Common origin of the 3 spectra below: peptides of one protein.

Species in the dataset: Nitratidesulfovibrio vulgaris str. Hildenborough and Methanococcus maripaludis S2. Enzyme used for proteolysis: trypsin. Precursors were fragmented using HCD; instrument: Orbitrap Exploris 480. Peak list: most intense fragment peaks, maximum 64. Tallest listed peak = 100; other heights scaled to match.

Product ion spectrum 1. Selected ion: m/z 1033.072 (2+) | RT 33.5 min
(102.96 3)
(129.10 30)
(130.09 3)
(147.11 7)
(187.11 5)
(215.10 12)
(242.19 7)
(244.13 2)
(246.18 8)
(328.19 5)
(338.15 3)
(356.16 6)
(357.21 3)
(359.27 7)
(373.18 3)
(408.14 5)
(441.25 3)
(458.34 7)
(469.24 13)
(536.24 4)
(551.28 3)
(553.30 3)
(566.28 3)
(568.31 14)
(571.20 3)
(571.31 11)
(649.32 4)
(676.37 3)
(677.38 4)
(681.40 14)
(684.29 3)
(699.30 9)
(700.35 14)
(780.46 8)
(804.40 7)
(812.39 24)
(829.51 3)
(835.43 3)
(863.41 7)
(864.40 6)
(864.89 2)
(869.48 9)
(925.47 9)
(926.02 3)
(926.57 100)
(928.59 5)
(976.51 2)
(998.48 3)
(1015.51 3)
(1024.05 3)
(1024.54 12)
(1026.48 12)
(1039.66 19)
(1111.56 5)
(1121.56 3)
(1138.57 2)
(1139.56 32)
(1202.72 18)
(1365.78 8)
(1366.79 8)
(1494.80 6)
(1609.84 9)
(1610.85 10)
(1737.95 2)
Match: DVIKDEYYIPGSNIVIVK (99%)
Ions assigned: 926.57 y9 | 1139.56 b9 | 129.10 y1-H2O | 1039.66 y10 | 1202.72 y11 | 700.35 b6 | 568.31 int. PGSNIV | 469.24 int. PGSNI | 215.10 b2 | 1026.48 b8 | 571.31 b5 | 1610.85 y14 isotope | 1609.84 y14 | 869.48 y15^2+ | 246.18 y2 | 1366.79 y12 isotope | 1365.78 y12 | 242.19 int. IK | 458.34 y4 | 359.27 y3 | 147.11 y1 | 863.41 b7 | 804.40 b14^2+ | 356.16 int. PGSN | 187.11 a2 | 408.14 int. DEY | 328.19 b3 | 536.24 int. KDEY | 835.43 a7 | 829.51 y8 | 571.20 int. DEYY | 1121.56 b9-H2O | 998.48 a8 | 926.02 y16^2+ | 373.18 int. KDE | 553.30 b5-H2O | 357.21 int. IKD | 130.09 y1-NH3 | 1024.05 precursor-H2O^2+ | 1737.95 y15 | 244.13 int. KD

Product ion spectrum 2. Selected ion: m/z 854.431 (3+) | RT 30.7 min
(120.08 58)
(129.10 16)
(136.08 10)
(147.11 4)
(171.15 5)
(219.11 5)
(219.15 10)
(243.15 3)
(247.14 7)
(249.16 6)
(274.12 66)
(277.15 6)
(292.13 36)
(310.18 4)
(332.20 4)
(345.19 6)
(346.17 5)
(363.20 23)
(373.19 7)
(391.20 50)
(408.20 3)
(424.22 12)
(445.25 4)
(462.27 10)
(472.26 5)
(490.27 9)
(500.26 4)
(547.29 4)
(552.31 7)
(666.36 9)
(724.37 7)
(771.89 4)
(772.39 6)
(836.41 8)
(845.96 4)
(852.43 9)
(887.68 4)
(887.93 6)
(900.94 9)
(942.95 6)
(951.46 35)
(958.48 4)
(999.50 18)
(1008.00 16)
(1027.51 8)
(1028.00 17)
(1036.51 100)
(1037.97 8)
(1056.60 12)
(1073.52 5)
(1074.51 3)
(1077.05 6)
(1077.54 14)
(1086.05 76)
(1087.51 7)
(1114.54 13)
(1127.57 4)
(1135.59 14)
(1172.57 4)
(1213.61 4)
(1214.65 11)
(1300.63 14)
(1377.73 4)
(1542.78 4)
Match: GSFVVGITEENKSVDFWNKNYK (99%)
Ions assigned: 1036.51 y17^2+ | 1086.05 y18^2+ | 274.12 b3-H2O | 120.08 imm F | 391.20 b4 | 292.13 b3 | 951.46 y15^2+ | 363.20 a4 | 999.50 y7 | 1028.00 y17-NH3^2+ | 1008.00 y16^2+ | 129.10 y1-H2O | 1135.59 y19^2+ | 1077.54 y18-NH3^2+ | 1300.63 y10 | 1114.54 y8 | 424.22 y3 | 219.15 int. FV-CO | 136.08 imm Y | 462.27 a5 | 852.43 y6 | 666.36 y5 | 490.27 b5 | 900.94 y14^2+ | 836.41 y13^2+ | 1027.51 y17-H2O^2+ | 373.19 b4-H2O | 552.31 y4 | 724.37 b14^2+ | 247.14 int. FV | 942.95 y15-NH3^2+ | 1077.05 y18-H2O^2+ | 772.39 y12^2+ isotope | 472.26 b5-H2O | 1213.61 y9 | 310.18 y2 | 771.89 y12^2+ | 147.11 y1 | 1542.78 y12 | 547.29 b6 | 500.26 y7^2+ | 243.15 int. NK

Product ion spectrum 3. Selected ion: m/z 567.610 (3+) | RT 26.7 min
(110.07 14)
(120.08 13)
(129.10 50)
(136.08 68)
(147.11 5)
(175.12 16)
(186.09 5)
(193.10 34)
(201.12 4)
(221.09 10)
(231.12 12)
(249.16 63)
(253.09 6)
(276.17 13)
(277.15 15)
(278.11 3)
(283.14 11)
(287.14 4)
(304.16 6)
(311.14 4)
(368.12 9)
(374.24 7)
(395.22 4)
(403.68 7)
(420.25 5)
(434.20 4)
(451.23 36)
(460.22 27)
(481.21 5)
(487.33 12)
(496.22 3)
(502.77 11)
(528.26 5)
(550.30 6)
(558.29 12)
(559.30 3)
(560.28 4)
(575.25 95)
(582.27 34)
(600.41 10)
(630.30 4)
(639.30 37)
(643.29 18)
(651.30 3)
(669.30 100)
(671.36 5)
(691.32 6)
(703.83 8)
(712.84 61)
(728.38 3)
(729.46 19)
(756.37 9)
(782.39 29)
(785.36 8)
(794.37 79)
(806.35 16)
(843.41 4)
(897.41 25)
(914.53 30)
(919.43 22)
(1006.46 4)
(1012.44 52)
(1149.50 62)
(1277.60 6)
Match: IYFKHDDISMFER (99%)
Ions assigned: 669.30 y5 | 575.25 y9^2+ | 794.37 y12^2+ | 136.08 imm Y | 249.16 a2 | 1149.50 y9 | 712.84 y11^2+ | 1012.44 y8 | 639.30 y10^2+ | 451.23 y3 | 582.27 y4 | 782.39 y6 | 460.22 b7^2+ | 897.41 y7 | 919.43 b7 | 175.12 y1 | 277.15 b2 | 110.07 imm H | 276.17 int. FK | 120.08 imm F | 283.14 int. YF-CO | 368.12 int. HDD | 785.36 y12-H2O^2+ | 703.83 y11-H2O^2+ | 253.09 int. HD | 1277.60 y10 | 304.16 y2 | 528.26 int. FKHD | 671.36 b5-H2O | 630.30 y10-H2O^2+ | 287.14 y2-NH3 | 201.12 int. IS | 434.20 y3-NH3 | 560.28 b9^2+ | 311.14 int. YF | 496.22 int. KHDD | 651.30 y5-H2O
Likely interfering peptide: GYGQEIINLK, 2+, precursor 567.81. Ions: 147.11 y1 | 221.09 b2 | 278.11 b3 | 374.24 y3 | 487.33 y4 | 600.41 y5 | 729.46 y6 | 914.53 y8

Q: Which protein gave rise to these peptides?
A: UPF0288 protein MMP0154 (MMP0154, Q6M0W4, Methanococcus maripaludis).

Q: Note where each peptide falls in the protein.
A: DVIKDEYYIPGSNIVIVK (17-34), GSFVVGITEENKSVDFWNKNYK (54-75), IYFKHDDISMFER (403-415).

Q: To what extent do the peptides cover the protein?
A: covered=53; length=501 residues; coverage=11%